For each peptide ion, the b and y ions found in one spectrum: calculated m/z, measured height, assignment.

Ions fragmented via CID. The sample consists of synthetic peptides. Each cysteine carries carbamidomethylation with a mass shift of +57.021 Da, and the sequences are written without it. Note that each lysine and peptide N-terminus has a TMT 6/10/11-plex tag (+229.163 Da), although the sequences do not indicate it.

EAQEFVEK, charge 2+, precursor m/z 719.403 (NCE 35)
359.213/67 = b(1)+
376.276/75 = y(1)+
430.250/39 = b(2)+
504.782/4 = y(6)++
505.318/68 = y(2)+
558.308/55 = b(3)+
604.387/55 = y(3)+
687.351/100 = b(4)+
751.455/99 = y(4)+
834.419/68 = b(5)+
880.498/56 = y(5)+
933.488/62 = b(6)+
1008.556/35 = y(6)+
1062.531/72 = b(7)+
1079.593/76 = y(7)+

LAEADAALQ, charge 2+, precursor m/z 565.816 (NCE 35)
260.160/17 = y(2)+
331.198/3 = y(3)+
343.254/2 = b(1)+
402.235/2 = y(4)+
414.291/1 = b(2)+
517.262/4 = y(5)+
543.334/4 = b(3)+
614.371/2 = b(4)+
717.341/1 = y(7)+
729.398/3 = b(5)+
788.378/1 = y(8)+
800.435/8 = b(6)+
871.472/53 = b(7)+
984.556/100 = b(8)+

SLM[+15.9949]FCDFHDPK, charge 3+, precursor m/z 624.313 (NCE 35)
317.202/1 = b(1)+
363.211/9 = y(4)++
376.276/7 = y(1)+
430.286/2 = b(2)+
436.745/20 = y(5)++
473.328/100 = y(2)+
494.258/1 = y(6)++
577.322/5 = b(3)+
588.355/20 = y(3)+
642.291/10 = b(8)++
699.805/64 = b(9)++
724.390/3 = b(4)+
725.414/6 = y(4)+
884.421/2 = b(5)+
999.448/15 = b(6)+
1146.516/10 = b(7)+
1147.540/6 = y(7)+

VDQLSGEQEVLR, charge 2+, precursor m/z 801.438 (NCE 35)
288.203/2 = y(2)+
329.239/16 = b(1)+
387.271/14 = y(3)+
444.266/100 = b(2)+
516.314/3 = y(4)+
572.324/28 = b(3)+
644.373/37 = y(5)+
685.408/34 = b(4)+
772.440/21 = b(5)+
773.415/7 = y(6)+
829.462/8 = b(6)+
830.437/17 = y(7)+
917.469/39 = y(8)+
958.504/39 = b(7)+
1030.553/20 = y(9)+
1086.563/8 = b(8)+
1158.611/88 = y(10)+
1215.605/32 = b(9)+
1273.638/43 = y(11)+
1314.674/15 = b(10)+
1427.758/21 = b(11)+

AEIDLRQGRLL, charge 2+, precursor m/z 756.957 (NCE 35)
301.207/2 = b(1)+
428.280/7 = y(7)++
430.250/11 = b(2)+
458.309/2 = y(4)+
542.335/4 = y(9)++
543.334/5 = b(3)+
586.367/6 = y(5)+
606.857/2 = y(10)++
634.867/11 = b(9)++
658.361/100 = b(4)+
691.409/19 = b(10)++
742.468/3 = y(6)+
771.445/2 = b(5)+
855.552/71 = y(7)+
927.546/3 = b(6)+
970.579/2 = y(8)+
1083.663/4 = y(9)+
1112.626/1 = b(8)+

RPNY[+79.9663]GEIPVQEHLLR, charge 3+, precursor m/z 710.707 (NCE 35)
288.203/4 = y(2)+
299.187/2 = b(3)++
386.271/12 = b(1)+
398.227/2 = y(6)++
401.287/6 = y(3)+
420.702/5 = b(4)++
447.761/4 = y(7)++
449.213/10 = b(5)++
483.324/3 = b(2)+
496.288/34 = y(8)++
513.734/74 = b(6)++
538.346/26 = y(4)+
552.830/10 = y(9)++
570.276/58 = b(7)++
597.367/8 = b(3)+
617.351/7 = y(10)++
618.802/16 = b(8)++
645.862/12 = y(11)++
667.389/38 = y(5)+
668.337/24 = b(9)++
732.366/9 = b(10)++
767.377/2 = y(12)++
795.447/27 = y(6)+
796.887/21 = b(11)++
824.398/3 = y(13)++
840.397/2 = b(4)+
865.417/7 = b(12)++
872.925/18 = y(14)++
894.516/16 = y(7)+
897.418/2 = b(5)+
921.959/8 = b(13)++
978.501/15 = b(14)++
991.568/100 = y(8)+
1026.461/23 = b(6)+
1104.652/6 = y(9)+
1139.545/38 = b(7)+
1233.695/1 = y(10)+
1236.598/1 = b(8)+
1290.716/2 = y(11)+
1335.666/2 = b(9)+

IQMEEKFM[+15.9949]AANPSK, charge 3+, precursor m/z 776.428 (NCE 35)
560.361/100 = y(3)+
609.352/17 = b(6)++
674.403/50 = y(4)+
682.886/33 = b(7)++
734.423/17 = y(9)++
745.441/17 = y(5)+
791.922/17 = b(9)++
827.441/50 = b(10)++
860.439/17 = b(5)+
884.462/67 = b(11)++